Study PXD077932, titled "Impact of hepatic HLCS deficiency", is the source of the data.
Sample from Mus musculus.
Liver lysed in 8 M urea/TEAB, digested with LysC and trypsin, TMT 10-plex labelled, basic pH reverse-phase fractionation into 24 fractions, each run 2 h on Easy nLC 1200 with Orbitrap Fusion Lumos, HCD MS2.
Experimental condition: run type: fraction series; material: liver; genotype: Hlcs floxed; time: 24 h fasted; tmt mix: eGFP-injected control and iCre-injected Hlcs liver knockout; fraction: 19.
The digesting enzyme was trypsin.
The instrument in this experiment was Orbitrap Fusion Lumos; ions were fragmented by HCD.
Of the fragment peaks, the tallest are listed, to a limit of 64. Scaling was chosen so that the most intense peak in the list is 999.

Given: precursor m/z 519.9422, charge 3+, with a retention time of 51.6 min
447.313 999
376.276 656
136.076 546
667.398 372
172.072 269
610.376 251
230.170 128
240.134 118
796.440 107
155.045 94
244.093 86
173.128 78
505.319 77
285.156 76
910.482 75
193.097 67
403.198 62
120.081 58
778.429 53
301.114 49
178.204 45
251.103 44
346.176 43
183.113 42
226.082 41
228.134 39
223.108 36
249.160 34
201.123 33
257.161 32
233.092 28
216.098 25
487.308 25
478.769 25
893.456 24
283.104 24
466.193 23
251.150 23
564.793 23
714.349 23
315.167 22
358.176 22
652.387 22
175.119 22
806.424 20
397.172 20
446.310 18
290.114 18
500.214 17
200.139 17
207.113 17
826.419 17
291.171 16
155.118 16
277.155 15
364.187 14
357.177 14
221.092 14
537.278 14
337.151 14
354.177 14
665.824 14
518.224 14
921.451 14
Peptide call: GNIYSLNEGYAK(tmt) (high)
Mass error: +0.6 ppm; Matched intensity: 85%; Cleavages seen: 8 of 11; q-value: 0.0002; Precursor neutral mass: 1556.805 Da
Explained peaks:
447.313 999 = y2
376.276 656 = y1
136.076 546 = imm. Y
667.398 372 = y4
172.072 269 = b2
610.376 251 = y3
230.170 128 = tag ion
240.134 118 = unknown
796.440 107 = y5
155.045 94 = b2-NH3
244.093 86 = int. NE
173.128 78 = int. SL-CO
505.319 77 = unknown
285.156 76 = b3
910.482 75 = y6
193.097 67 = int. GY-CO
403.198 62 = unknown
120.081 58 = unknown
778.429 53 = y5-H2O
301.114 49 = int. NEG
178.204 45 = unknown
251.103 44 = int. YS
346.176 43 = int. IYS-H2O
183.113 42 = int. SL-H2O
226.082 41 = int. NE-H2O
228.134 39 = int. NI
223.108 36 = int. YS-CO
249.160 34 = int. IY-CO
201.123 33 = int. SL
257.161 32 = a3
233.092 28 = int. YS-H2O
216.098 25 = int. NE-CO
487.308 25 = unknown
478.769 25 = unknown
893.456 24 = y6-NH3
283.104 24 = int. NEG-H2O
466.193 23 = unknown
251.150 23 = unknown
564.793 23 = unknown
714.349 23 = unknown
315.167 22 = int. SLN
358.176 22 = unknown
652.387 22 = unknown
175.119 22 = unknown
806.424 20 = unknown
397.172 20 = unknown
446.310 18 = unknown
290.114 18 = unknown
500.214 17 = unknown
200.139 17 = int. NI-CO
207.113 17 = unknown
826.419 17 = unknown
291.171 16 = unknown
155.118 16 = unknown
277.155 15 = int. IY
364.187 14 = int. IYS
357.177 14 = int. LNE
221.092 14 = int. GY
537.278 14 = unknown
337.151 14 = unknown
354.177 14 = unknown
665.824 14 = unknown
518.224 14 = b5-NH3
921.451 14 = unknown